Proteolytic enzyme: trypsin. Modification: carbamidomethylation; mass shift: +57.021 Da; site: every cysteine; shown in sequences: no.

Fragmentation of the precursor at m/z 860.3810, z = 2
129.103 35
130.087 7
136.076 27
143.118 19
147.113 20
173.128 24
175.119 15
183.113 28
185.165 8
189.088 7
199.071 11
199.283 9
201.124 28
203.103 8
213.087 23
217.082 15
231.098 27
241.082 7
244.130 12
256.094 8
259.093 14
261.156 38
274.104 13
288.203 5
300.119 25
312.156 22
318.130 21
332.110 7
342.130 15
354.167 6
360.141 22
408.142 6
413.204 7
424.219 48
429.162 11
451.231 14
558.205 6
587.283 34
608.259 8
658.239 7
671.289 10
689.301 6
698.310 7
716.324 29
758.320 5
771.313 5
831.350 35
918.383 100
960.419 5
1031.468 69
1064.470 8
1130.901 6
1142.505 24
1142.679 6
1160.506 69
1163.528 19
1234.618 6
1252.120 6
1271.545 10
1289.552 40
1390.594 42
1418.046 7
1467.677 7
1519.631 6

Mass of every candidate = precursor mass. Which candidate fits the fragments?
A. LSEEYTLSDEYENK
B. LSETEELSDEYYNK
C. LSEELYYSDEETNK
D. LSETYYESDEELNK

Option: B; peptide: LSETEELSDEYYNK.

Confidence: near certain, 99%
What each peak is:
m/z 129.103: y1-H2O
m/z 130.087: y1-NH3
m/z 136.076: imm Y
m/z 147.113: y1
m/z 173.128: a2
m/z 183.113: b2-H2O
m/z 189.088: internal SE-CO
m/z 199.071: internal SE-H2O
m/z 201.124: b2
m/z 203.103: internal ET-CO
m/z 213.087: internal ET-H2O
m/z 217.082: internal SE
m/z 231.098: internal ET
m/z 241.082: internal EE-H2O
m/z 244.130: y2-NH3
m/z 259.093: internal EE
m/z 261.156: y2
m/z 300.119: internal SET-H2O
m/z 312.156: b3-H2O
m/z 318.130: internal SET
m/z 332.110: internal SDE
m/z 342.130: internal ETE-H2O
m/z 360.141: internal ETE
m/z 408.142: internal DEY
m/z 413.204: b4-H2O
m/z 424.219: y3
m/z 587.283: y4
m/z 671.289: b6-H2O
m/z 689.301: b6
m/z 698.310: y5-H2O
m/z 716.324: y5
m/z 831.350: y6
m/z 918.383: y7
m/z 1031.468: y8
m/z 1142.505: y9-H2O
m/z 1160.506: y9
m/z 1271.545: y10-H2O
m/z 1289.552: y10
m/z 1390.594: y11
m/z 1519.631: y12